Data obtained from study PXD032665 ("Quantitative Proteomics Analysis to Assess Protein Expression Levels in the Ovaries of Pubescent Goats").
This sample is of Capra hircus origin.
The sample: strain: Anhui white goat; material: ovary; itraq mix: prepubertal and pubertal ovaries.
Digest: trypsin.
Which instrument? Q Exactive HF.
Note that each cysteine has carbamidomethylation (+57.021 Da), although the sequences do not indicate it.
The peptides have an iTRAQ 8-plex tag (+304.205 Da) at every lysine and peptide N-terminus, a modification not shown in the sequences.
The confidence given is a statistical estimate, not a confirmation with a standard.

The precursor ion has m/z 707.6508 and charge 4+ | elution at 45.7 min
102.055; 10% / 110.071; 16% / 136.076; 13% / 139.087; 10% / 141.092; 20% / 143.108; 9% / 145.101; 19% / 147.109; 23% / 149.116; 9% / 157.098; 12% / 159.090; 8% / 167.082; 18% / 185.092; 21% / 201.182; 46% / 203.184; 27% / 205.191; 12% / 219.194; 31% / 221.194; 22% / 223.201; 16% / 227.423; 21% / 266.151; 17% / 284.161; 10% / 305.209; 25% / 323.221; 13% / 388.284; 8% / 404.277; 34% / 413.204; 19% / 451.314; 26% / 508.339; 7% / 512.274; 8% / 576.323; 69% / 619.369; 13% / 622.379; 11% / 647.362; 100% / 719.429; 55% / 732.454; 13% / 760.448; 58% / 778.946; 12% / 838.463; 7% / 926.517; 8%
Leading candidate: VGDAIPSVEVFEKEPGNK
ID confidence: very likely, 90%
Next best: none close
PTMs: only the fixed ones
Chemical formula: C106[13C]21H207N30[15N]3O38
Explained intensity: 56%
Bonds covered: 8 of 17
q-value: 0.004
Observed mass: 2826.574 Da
Stretches of unproven order: G2-D3, P6-V10, F11-E14, G16-N17
Peak identities: 451.314 = y1 | 622.379 = y3 | 719.429 = y4 | 778.946 = y8(2+) | 404.277 = b1 | 576.323 = b3 | 647.362 = b4 | 760.448 = b5 | 926.517 = b7-H2O | 619.369 = a4 | 732.454 = a5 | 157.098 = int. PS-CO | 167.082 = int. PS-H2O | 185.092 = int. PS | 102.055 = immonium E | 305.209 = intact tag